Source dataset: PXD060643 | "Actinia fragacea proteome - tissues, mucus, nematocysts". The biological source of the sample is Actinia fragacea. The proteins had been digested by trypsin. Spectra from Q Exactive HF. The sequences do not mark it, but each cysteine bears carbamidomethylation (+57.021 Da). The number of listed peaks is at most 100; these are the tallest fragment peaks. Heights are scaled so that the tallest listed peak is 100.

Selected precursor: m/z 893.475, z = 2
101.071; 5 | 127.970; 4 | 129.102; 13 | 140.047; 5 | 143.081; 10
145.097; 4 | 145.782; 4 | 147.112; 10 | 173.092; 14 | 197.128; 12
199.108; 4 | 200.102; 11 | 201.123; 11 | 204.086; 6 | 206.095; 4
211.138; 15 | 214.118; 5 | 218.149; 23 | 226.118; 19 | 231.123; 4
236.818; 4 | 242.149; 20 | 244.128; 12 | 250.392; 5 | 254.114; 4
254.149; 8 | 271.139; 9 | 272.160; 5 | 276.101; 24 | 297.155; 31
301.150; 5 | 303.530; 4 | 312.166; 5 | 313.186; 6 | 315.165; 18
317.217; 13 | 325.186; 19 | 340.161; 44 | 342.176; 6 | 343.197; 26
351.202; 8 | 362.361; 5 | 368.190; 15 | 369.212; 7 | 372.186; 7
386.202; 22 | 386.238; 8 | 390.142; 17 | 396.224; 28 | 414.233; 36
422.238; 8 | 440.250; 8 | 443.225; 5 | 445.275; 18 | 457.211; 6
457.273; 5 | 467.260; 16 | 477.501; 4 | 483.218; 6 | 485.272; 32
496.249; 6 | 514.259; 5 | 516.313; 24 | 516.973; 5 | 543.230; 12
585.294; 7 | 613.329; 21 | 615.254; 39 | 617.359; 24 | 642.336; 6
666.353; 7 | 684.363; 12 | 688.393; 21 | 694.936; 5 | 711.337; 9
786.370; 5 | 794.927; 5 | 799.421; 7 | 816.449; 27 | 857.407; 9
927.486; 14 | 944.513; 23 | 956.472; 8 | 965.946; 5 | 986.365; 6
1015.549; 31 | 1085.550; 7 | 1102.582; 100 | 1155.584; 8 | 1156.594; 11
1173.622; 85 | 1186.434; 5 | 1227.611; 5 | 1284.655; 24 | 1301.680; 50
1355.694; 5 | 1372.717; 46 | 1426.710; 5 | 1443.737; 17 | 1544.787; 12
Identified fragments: 101.07: immonium Q; 129.10: y1-H2O; 143.08: b2; 145.10: int TA-CO; 147.11: y1; 173.09: int TA; 200.10: int AQ; 201.12: y2-NH3; 218.15: y2; 226.12: int TAA-H2O; 242.15: b3; 244.13: int TAA; 254.15: int AVT-H2O; 271.14: int AAQ; 272.16: int AVT; 301.15: int QAT; 317.22: y3; 325.19: b4-H2O; 342.18: int AAQA; 343.20: b4; 372.19: int TAAQ; 386.24: a5; 396.22: b5-H2O; 414.23: b5; 445.28: y4; 457.27: a6; 467.26: b6-H2O; 485.27: b6; 516.31: y5; 613.33: b7; 617.36: y6; 642.34: y13-H2O++; 666.35: b8-H2O; 684.36: b8; 688.39: y7; 799.42: y8-NH3; 816.45: y8; 927.49: y9-NH3; 944.51: y9; 1015.55: y10; 1085.55: y11-NH3; 1102.58: y11; 1156.59: y12-NH3; 1173.62: y12; 1284.66: y13-NH3; 1301.68: y13; 1355.69: y14-NH3; 1372.72: y14; 1544.79: y16
Leading candidate: AAVTAAQASAQQATAQVAK, probability 99%
PTMs: none
Formula: C74H128N24O27
Monoisotopic mass: 1784.9381 Da
Share of listed intensity explained: 66%
Bonds covered: 17 of 18
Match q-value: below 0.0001
From protein: Septin (LOC116290636, A0A6P8HEZ4)
Location: 403-421
Neutral mass: 1784.935 Da
Order taken from the database: none